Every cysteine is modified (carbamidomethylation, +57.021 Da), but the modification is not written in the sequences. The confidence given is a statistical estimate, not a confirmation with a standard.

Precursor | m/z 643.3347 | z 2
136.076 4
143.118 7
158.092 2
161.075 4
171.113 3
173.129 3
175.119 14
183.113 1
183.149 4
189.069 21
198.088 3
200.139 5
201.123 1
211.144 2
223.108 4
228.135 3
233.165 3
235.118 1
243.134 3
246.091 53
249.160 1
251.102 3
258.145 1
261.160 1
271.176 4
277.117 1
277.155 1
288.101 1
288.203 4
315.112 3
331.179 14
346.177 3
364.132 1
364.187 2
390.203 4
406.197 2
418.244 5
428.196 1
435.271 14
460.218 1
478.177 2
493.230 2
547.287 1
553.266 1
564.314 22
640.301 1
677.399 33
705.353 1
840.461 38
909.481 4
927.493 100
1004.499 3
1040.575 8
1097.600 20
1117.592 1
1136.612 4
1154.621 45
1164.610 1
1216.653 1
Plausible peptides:
1) MGGLSYLEFLR: almost certain, 99%
Error: +0.9 ppm; Bonds covered: 10 of 10; Organism: Cajanus cajan; Precursor neutral mass: 1284.655 Da; Stretches of unproven order: none
Interpreted peaks: 927.49 = y7, 246.09 = b3, 1154.62 = y10, 840.46 = y6, 677.40 = y5, 564.31 = y4, 189.07 = b2, 1097.60 = y9, 435.27 = y3, 175.12 = y1, 1040.58 = y8, 143.12 = int. GL-CO, 418.24 = y3-NH3, 271.18 = y2-NH3, 223.11 = int. SY-CO, 288.20 = y2, 161.08 = a2, 1136.61 = y10-H2O, 909.48 = y7-H2O, 136.08 = imm Y, 390.20 = int. LEF, 173.13 = int. LS-CO, 228.14 = int. GGL, 243.13 = int. LE, 251.10 = int. SY, 171.11 = int. GL, 233.17 = int. FL-CO, 346.18 = int. LSY-H2O, 158.09 = y1-NH3, 364.19 = int. LSY, 406.20 = int. YLE, 493.23 = int. SYLE, 201.12 = int. LS, 258.15 = int. GLS, 277.12 = int. EF, 553.27 = int. YLEF, 183.11 = int. LS-H2O, 428.20 = b5-H2O, 547.29 = y4-NH3, 249.16 = int. YL-CO, 277.16 = int. YL, 261.16 = int. FL

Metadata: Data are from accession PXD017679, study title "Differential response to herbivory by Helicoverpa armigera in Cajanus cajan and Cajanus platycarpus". organism=Cajanus cajan. The sample: material: leaf. The protein sample was treated with trypsin for digestion. The data come from Q Exactive HF.